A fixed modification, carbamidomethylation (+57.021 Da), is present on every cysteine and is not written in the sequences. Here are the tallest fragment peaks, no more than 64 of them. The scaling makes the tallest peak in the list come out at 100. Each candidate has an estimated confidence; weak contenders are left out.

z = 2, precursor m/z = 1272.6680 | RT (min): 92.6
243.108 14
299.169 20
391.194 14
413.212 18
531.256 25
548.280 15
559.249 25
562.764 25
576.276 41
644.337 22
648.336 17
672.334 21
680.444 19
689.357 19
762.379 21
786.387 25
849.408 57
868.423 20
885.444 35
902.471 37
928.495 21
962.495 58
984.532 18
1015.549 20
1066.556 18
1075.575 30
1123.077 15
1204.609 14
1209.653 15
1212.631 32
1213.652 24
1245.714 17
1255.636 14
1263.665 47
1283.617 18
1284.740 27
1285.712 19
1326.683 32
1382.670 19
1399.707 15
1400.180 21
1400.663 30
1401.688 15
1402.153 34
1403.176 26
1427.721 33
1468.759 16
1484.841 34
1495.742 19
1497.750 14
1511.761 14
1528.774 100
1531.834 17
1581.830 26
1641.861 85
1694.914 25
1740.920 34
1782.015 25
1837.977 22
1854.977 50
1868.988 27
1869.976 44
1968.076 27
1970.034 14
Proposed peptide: GLQNYLNVITTNHILSNCELVK isolated at M+1
Match confidence: fairly confident
Calculated monoisotopic mass: 2542.3214 Da; Matched intensity: 59%; Protein match: PX domain-containing protein kinase-like protein (PXK, Q7Z7A4); Taxon: Homo sapiens
Fragment matches:
| m/z | ion |
|---|---|
| 1528.774 | y13 |
| 1641.861 | y14 |
| 962.495 | y8 |
| 849.408 | y7 |
| 1854.977 | y16 |
| 1263.665 | precursor-17^2 |
| 576.276 | b5 |
| 902.471 | b8 |
| 885.444 | b8-17 |
| 1740.920 | y15 |
| 1427.721 | y12 |
| 1212.631 | y10 |
| 1326.683 | y11 |
| 1075.575 | y9 |
| 1968.076 | y17 |
| 1581.830 | b14 |
| 559.249 | b5-17 |
| 1694.914 | b15 |
| 672.334 | b6-17 |
| 762.379 | y6 |
| 299.169 | b3 |
| 1015.549 | b9 |
| 689.357 | b6 |
| 413.212 | b4 |
| 984.532 | y17^2 |
| 648.336 | y5 |
| 1468.759 | b13 |
| 548.280 | a5 |
| 1123.077 | y19^2 |
| 391.194 | internal NYL |
| 1511.761 | y13-17 |
| 243.108 | internal QN |

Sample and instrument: Sample from Homo sapiens. Sample details: strain: NB4; material: cells; medium: RPMI-1640; method: label-free nanoLC-MS/MS, Q Exactive, Top10 HCD. Proteolytic enzyme: trypsin. Peptides were fragmented with HCD.